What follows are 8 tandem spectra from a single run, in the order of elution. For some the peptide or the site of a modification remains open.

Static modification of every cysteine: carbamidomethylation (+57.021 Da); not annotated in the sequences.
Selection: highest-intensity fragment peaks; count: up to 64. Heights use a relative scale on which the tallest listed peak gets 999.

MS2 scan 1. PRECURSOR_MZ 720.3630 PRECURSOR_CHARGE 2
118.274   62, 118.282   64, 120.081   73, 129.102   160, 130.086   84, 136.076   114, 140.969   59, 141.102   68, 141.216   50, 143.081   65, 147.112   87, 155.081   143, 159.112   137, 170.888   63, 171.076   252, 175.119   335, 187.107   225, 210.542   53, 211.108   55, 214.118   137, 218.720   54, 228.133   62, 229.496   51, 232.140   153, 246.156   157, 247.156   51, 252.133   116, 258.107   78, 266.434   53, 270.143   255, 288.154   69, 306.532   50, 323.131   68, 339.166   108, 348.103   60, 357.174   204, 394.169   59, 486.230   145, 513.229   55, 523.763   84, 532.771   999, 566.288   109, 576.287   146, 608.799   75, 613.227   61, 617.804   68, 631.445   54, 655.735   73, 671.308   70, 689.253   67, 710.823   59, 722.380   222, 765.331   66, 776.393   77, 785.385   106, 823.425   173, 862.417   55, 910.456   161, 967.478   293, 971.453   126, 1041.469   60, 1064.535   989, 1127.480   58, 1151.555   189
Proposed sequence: VSTSPGSTGVYVER isolated at M+1 (prob. 0.99)
Intensity explained: 57%; Observed mass: 1438.711 Da (M+1 peak)
Ion assignments: 136.076: imm(Y), 155.081: PG internal, 159.112: a2, 175.119: y1, 187.107: b2, 270.143: b3-H2O, 288.154: b3, 357.174: b4-H2O, 523.763: y10-H2O^2, 532.771: y10^2, 566.288: y4, 576.287: y11^2, 617.804: y12-H2O^2, 722.380: y6, 823.425: y7, 910.456: y8, 967.478: y9, 1064.535: y10, 1151.555: y11

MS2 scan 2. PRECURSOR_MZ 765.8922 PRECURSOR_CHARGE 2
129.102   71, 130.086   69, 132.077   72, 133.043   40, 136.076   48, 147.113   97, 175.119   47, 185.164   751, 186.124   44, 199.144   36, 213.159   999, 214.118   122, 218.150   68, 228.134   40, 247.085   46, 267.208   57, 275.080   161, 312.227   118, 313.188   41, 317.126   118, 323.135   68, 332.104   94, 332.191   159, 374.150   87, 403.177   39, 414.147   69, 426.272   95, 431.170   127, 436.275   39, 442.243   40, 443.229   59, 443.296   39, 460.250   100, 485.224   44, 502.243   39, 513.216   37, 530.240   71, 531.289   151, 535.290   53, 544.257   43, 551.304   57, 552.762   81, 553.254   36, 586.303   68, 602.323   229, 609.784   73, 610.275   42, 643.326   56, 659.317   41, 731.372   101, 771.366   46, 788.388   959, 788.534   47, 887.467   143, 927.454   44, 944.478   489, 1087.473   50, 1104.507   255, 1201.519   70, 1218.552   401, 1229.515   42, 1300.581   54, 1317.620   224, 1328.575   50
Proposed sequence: IVVNCGVGEAAQNAK isolated at M+1 (prob. 0.99)
Intensity explained: 87%; Observed mass: 1529.770 Da (M+1 peak)
Ion assignments: 129.102: y1-H2O, 130.086: y1-NH3, 133.043: imm(C(cam)), 147.113: y1, 185.164: a2, 186.124: VN-CO internal, 199.144: VV internal, 213.159: b2, 214.118: VN internal, 218.150: y2, 247.085: NC-CO internal, 275.080: NC internal, 312.227: b3, 313.188: VVN internal, 317.126: CGV internal, 332.104: NCG internal, 332.191: y3, 374.150: VNC internal, 426.272: b4, 431.170: VNCG internal, 442.243: y4-H2O, 443.229: y4-NH3, 460.250: y4, 531.289: y5, 552.762: y11^2, 586.303: b5, 602.323: y6, 609.784: y12^2, 643.326: b6, 659.317: y13^2, 731.372: y7, 771.366: y8-NH3, 788.388: y8, 887.467: y9, 927.454: y10-NH3, 944.478: y10, 1087.473: y11-NH3, 1104.507: y11, 1201.519: y12-NH3, 1218.552: y12, 1300.581: y13-NH3, 1317.620: y13

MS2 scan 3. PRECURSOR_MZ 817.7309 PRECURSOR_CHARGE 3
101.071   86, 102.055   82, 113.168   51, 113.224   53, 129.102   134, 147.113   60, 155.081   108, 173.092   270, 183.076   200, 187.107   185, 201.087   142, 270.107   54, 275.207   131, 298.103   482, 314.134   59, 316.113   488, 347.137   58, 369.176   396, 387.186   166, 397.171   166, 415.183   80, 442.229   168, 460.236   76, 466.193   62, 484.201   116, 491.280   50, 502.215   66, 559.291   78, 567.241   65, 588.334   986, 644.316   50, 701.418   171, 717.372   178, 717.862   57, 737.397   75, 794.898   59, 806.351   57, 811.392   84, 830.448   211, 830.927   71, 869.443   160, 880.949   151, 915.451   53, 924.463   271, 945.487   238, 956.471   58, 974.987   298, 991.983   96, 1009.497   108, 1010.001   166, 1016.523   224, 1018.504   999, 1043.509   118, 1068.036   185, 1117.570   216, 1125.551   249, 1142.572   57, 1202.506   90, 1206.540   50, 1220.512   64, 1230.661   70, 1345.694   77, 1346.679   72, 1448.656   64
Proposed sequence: EADVSTSTADKDLTADEIPSEKK isolated at M+1 (prob. 0.99)
Intensity explained: 77%; Observed mass: 2450.171 Da (M+1 peak)
Ion assignments: 102.055: a1, 129.102: y1-H2O, 147.113: y1, 173.092: a2, 183.076: b2-H2O, 187.107: VS internal, 201.087: b2, 275.207: y2, 298.103: b3-H2O, 314.134: PSE internal, 316.113: b3, 387.186: a4, 397.171: b4-H2O, 415.183: b4, 442.229: PSEK internal, 484.201: b5-H2O, 491.280: y4, 502.215: b5, 559.291: y10^2, 588.334: y5, 701.418: y6, 737.397: y13^2, 794.898: y14^2, 811.392: prec-H2O^3, 880.949: y16^2, 915.451: y17-H2O^2, 924.463: y17^2, 945.487: y8, 974.987: y18^2, 1009.497: y19-H2O^2, 1010.001: y19-H2O^2 M+1, 1016.523: y9, 1018.504: y19^2, 1068.036: y20^2, 1117.570: y10, 1125.551: y21^2, 1202.506: b12-H2O, 1230.661: y11, 1345.694: y12

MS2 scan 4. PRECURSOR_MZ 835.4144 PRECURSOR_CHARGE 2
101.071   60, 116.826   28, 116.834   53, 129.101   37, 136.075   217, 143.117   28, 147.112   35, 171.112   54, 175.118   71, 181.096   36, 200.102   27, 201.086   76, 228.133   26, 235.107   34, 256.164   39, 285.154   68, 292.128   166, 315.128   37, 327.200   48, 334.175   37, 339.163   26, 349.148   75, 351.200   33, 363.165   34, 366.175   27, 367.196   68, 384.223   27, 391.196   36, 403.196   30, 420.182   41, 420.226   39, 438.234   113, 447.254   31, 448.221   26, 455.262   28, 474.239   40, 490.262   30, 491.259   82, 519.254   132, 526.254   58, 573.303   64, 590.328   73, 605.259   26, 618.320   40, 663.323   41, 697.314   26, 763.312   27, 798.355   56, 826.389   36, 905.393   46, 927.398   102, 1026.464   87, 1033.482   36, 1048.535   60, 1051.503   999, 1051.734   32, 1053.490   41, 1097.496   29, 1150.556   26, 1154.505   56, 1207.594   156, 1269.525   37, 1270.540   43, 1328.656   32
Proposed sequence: VAYQGVPGAYSESAAAK isolated at M+1 (prob. 0.99)
Intensity explained: 58%; Observed mass: 1668.814 Da (M+1 peak)
Ion assignments: 101.071: imm(Q), 129.101: y1-H2O, 136.075: imm(Y), 143.117: a2, 147.112: y1, 171.112: b2, 235.107: AY internal, 285.154: QGV internal, 292.128: YQ internal, 334.175: b3, 349.148: YQG internal, 363.165: AYQ internal, 447.254: y5, 491.259: a5, 519.254: b5, 526.254: y11^2, 590.328: a6, 618.320: b6, 663.323: y7, 826.389: y8, 1033.482: y11-H2O, 1051.503: y11, 1207.594: y13

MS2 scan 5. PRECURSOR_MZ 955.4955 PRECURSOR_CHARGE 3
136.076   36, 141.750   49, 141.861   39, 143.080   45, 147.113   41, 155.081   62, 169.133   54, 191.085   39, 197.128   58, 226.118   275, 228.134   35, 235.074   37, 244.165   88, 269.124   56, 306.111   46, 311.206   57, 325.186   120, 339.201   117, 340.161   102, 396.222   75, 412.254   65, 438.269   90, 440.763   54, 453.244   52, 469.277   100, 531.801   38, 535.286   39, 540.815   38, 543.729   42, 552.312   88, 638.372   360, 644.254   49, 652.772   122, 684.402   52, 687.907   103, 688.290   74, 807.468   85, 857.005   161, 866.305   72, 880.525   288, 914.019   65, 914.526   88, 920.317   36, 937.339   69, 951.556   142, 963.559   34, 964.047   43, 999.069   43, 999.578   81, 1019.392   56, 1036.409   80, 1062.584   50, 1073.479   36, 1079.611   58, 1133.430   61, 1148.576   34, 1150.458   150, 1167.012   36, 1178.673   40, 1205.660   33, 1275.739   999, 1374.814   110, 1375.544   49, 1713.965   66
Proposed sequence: SMSM[Oxidation]GGNNAAVNPGAIVPVQAPVSKPQPK isolated at M+2 (prob. 0.80) / SM[Oxidation]SMGGNNAAVNPGAIVPVQAPVSKPQPK isolated at M+2 (prob. 0.20)
These differ only in where the modification sits.
Observed mass: 2863.465 Da (M+2 peak)
Ion assignments (best match): 143.080: AA internal, 147.113: y1, 155.081: PG internal, 169.133: VP-CO internal, 191.085: a2, 197.128: VP internal, 226.118: PQ internal, 228.134: VQ internal, 235.074: SM[Oxidation] internal, 244.165: y2, 269.124: NPG internal, 306.111: b3, 325.186: PVQ internal, 339.201: PGAI internal, 340.161: NPGA internal, 396.222: PVQA internal, 412.254: PVSK internal, 438.269: PGAIV internal, 440.763: y8^2, 469.277: y4, 531.801: y10-NH3^2, 638.372: y12^2, 684.402: y6, 687.907: y13^2, 857.005: y17^2, 866.305: b9, 880.525: y8, 914.019: y18^2, 914.526: y18^2 M+1, 920.317: b10-NH3, 937.339: b10, 951.556: y9, 963.559: y19^2, 999.069: y20^2, 999.578: y20^2 M+1, 1019.392: b11-NH3, 1036.409: b11, 1062.584: y10-NH3, 1079.611: y10, 1133.430: b12-NH3, 1150.458: b12, 1178.673: y11, 1205.660: y25^2, 1275.739: y12, 1374.814: y13

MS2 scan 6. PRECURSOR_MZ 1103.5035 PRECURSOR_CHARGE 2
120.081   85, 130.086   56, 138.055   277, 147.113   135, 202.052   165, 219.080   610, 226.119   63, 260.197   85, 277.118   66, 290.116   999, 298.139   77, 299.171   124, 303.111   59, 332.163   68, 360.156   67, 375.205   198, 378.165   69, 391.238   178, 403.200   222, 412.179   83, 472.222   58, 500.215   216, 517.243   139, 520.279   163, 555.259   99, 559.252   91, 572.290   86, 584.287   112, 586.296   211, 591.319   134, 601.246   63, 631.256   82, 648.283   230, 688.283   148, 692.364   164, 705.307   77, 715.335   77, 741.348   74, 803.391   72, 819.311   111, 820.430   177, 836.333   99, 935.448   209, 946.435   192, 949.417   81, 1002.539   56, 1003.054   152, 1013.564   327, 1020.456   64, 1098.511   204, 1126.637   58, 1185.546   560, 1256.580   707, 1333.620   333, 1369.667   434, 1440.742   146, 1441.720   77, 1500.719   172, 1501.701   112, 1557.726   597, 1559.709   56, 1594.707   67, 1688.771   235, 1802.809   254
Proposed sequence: AM[Oxidation]ALNMGMLASYDQTAEMLK isolated at M+1 (prob. 0.99)
Intensity explained: 67%; Observed mass: 2204.992 Da (M+1 peak)
Ion assignments: 130.086: y1-NH3, 147.113: y1, 219.080: b2, 226.119: b3-CH4SO, 260.197: y2, 290.116: b3, 299.171: ALN internal, 303.111: NMG internal, 332.163: M[Oxidation]AL internal, 375.205: a4, 391.238: y3, 403.200: b4, 500.215: b5-NH3, 517.243: b5, 520.279: y4, 584.287: b6-CH4SO, 591.319: y5, 631.256: b6-NH3, 648.283: b6, 688.283: b7-NH3, 692.364: y6, 705.307: b7, 803.391: y7-NH3, 819.311: b8-NH3, 935.448: y8, 1020.456: b10, 1098.511: y9, 1185.546: y10, 1256.580: y11, 1369.667: y12, 1557.726: y14, 1688.771: y15, 1802.809: y16

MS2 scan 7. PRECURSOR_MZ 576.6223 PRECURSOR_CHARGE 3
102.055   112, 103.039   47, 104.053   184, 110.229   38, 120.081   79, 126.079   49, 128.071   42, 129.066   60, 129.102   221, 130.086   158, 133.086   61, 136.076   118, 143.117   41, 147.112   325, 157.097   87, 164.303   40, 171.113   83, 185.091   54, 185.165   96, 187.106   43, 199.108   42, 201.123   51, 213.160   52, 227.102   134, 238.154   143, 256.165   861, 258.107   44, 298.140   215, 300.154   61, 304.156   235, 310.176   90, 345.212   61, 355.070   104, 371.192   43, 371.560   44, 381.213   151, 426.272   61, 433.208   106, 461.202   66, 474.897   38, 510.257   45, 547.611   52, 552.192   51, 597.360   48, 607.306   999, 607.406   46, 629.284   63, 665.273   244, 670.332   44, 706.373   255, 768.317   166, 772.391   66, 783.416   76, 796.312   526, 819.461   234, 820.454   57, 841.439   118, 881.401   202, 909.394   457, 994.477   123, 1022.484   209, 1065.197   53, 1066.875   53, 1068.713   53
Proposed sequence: SPEESLMILVPEAYK with a sodium ion in place of a proton (+21.982 Da); the site is not settled (prob. 0.90)
Observed mass: 1726.845 Da
Ion assignments: 102.055: imm(E), 104.053: imm(M), 129.102: y1-H2O, 130.086: y1-NH3, 136.076: imm(Y), 147.112: y1, 157.097: a2, 185.091: b2, 185.165: LV-CO internal, 199.108: PE-CO internal, 201.123: SL internal, 213.160: LV internal, 227.102: PE internal, 298.140: PEA internal, 304.156: y5^2, 310.176: y2, 381.213: y3, 461.202: ESLM internal, 510.257: y4, 547.611: y14^3, 552.192: b5, 607.306: y5, 665.273: b6, 706.373: y6, 768.317: a7, 772.391: y13^2, 796.312: b7, 819.461: y7, 881.401: a8, 909.394: b8, 1022.484: b9

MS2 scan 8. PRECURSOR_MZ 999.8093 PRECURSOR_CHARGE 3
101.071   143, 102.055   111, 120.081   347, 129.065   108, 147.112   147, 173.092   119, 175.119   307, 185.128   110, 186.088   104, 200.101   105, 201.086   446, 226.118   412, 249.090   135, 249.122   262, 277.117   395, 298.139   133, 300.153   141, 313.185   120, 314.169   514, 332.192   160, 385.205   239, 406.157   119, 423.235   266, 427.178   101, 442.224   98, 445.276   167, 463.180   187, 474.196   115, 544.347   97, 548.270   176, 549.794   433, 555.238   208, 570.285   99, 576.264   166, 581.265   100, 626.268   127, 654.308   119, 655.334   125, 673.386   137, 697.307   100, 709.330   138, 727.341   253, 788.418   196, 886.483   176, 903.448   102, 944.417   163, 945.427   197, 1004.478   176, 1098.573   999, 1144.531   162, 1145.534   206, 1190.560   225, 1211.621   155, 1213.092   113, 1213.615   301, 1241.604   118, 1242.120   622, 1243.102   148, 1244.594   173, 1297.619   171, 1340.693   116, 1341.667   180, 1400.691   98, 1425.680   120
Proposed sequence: unidentified
Observed mass: 2996.406 Da

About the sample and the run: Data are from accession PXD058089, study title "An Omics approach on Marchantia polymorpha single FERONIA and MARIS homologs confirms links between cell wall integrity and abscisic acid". organism=Marchantia polymorpha. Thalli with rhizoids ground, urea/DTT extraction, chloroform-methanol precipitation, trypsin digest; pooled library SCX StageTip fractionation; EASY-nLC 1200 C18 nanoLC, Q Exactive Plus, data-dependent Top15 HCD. Conditions of this sample: run type: fraction series; material: thallus with rhizoids; pooled conditions: Tak-1, Tak-2, Mpfer-1, Mpmri-1; extract: strong cation exchange fractionation; fraction: SCX fraction 5. Cleavage enzyme: trypsin. Which instrument and fragmentation? Q Exactive Plus and HCD.